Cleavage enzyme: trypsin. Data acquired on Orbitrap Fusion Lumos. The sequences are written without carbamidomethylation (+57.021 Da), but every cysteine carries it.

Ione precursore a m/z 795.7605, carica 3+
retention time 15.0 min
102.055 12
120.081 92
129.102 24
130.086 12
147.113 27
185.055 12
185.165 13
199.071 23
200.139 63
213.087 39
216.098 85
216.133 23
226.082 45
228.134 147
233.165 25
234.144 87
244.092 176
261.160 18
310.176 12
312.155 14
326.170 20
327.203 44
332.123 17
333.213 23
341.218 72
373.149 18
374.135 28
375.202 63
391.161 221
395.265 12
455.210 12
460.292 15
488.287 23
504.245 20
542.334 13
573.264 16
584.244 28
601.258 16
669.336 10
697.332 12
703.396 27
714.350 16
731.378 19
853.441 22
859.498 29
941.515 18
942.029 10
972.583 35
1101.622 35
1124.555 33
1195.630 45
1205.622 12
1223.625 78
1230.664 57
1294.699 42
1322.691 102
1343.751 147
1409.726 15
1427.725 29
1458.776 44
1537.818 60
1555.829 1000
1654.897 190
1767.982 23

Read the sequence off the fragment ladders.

The precursor ion at m/z 795.7605 carries charge 3+, so its neutral mass is 2384.260 Da.

y series read C-terminus first; origin at water plus a proton (19.018):
y1 147.113: +128.095 = K
y2 234.144: +87.031 = S
y3 333.213: +99.069 = V
y? 703.396: +370.183 = an unresolved gap
y? 859.498: +156.102 = R
y? 972.583: +113.085 = L/I
y? 1101.622: +129.039 = E
y? 1230.664: +129.042 = E
y? 1343.751: +113.087 = L/I
y? 1458.776: +115.025 = D
y? 1555.829: +97.053 = P
y? 1654.897: +99.068 = V
y? 1767.982: +113.085 = L/I
Step from the final y ion to the whole peptide (MH+): 617.28 = an unresolved gap

The b ions, taken from the N-terminus, build up from a proton (1.007):
b2 244.092: +243.085 = a gap that fits D + Q, or E + N, or G + W (order open)
b3 391.161: +147.069 = F
b4 504.245: +113.084 = L/I
b6 731.378: +227.133 = a gap that fits A + R, or L/I + N, or Q + V (order open)

The complement of y 1767.982 lies 114.05 from b 504.245: N

The steps fix <gap 243.085>FLNLVPDLEELR<gap 370.183>VSK, where a mass stands for residues that they leave open. L stands for leucine or isoleucine, which have the same mass.

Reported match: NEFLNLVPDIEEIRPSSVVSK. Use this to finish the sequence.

- NE: calculated 243.086, observed 243.085
- PSSV: calculated 370.185, observed 370.183
The whole peptide comes to 2384.259 Da, against 2384.260 measured.

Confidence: 0.99
Marked peaks: 147.11 = y1+, 234.14 = y2+, 333.21 = y3+, 703.40 = y7+, 859.50 = y8+, 972.58 = y9+, 1101.62 = y10+, 1230.66 = y11+, 1343.75 = y12+, 1458.78 = y13+, 1555.83 = y14+, 1654.90 = y15+, 1767.98 = y16+, 941.52 = y17++, 244.09 = b2+, 391.16 = b3+, 504.25 = b4+, 731.38 = b6+, 129.10 = y1-H2O+, 130.09 = y1-NH3+, 216.13 = y2-H2O+, 1537.82 = y14-H2O+, 226.08 = b2-H2O+, 373.15 = b3-H2O+, 374.14 = b3-NH3+, 601.26 = b5-NH3+, 714.35 = b6-NH3+, 216.10 = a2+, 200.14 = internal LN-CO, 213.09 = internal PD, 228.13 = internal LN, 233.17 = internal FL-CO, 261.16 = internal FL, 312.16 = internal VPD, 326.17 = internal PDI, 327.20 = internal NLV, 341.22 = internal LNL, 375.20 = internal FLN, 455.21 = internal PDIE, 488.29 = internal FLNL, 102.06 = Imm-E, 120.08 = Imm-F